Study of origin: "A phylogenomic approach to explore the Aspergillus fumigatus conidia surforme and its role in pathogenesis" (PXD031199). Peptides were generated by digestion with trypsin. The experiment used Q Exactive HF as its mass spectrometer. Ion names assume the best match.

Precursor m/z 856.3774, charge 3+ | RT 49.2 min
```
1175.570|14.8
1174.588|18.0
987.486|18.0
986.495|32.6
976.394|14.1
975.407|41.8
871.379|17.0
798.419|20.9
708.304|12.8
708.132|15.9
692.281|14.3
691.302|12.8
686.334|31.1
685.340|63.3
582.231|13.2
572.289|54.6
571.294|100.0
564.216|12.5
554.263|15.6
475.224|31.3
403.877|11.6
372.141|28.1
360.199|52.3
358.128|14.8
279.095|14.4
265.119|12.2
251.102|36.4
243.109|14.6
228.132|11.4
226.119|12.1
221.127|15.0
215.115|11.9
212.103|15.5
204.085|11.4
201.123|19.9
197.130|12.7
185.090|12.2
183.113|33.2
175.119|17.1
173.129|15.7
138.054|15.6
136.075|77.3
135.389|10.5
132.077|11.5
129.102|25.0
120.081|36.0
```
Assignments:
175.119	y1 +R
360.199	y4 +GAG
571.294	y6 +PN
685.340	y7 +N
798.419	y8 +L
986.495	y10 +ST
201.123	b2 +VT
871.379	b8
215.115	y2-NH3
554.263	y6-NH3
183.113	b2-H2O
173.129	a2
212.103	NP internal
228.132	LN internal
243.109	NGA internal
251.102	DY-CO internal
279.095	DY internal
120.081	F immonium
136.075	Y immonium
Putative IDs:
* VTESGSFYM(ox)GVDYESTLNPNGAGR, probability 90%
Elemental formula: C109H163N29O41S | Theoretical neutral mass: 2566.1282 Da | Precursor mass error: -6.9 ppm | Matched intensity: 55% | Backbone bonds with an ion: 8 of 23 | Precursor neutral mass: 2566.110 Da | Order not fixed by the main ion series: V1-T2, E3-Y8, M9-E14, S15-T16, P19-N20, G21-G23